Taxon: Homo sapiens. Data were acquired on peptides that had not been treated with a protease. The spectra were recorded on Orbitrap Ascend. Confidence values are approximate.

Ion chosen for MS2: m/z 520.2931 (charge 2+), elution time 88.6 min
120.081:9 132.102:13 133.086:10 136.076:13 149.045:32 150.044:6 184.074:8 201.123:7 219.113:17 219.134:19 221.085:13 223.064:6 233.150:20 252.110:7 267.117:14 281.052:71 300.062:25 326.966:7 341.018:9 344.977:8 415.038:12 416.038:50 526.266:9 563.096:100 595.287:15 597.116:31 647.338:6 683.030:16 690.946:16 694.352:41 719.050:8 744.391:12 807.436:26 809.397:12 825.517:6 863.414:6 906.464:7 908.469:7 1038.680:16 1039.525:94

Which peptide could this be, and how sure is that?
NHLTEVLTL
How sure: 0.99
Lower-ranked matches: none in contention

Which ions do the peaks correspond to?
y1 at 132.102; y2 at 233.150; b2 at 252.110; b5 at 595.287; b6 at 694.352; b7 at 807.436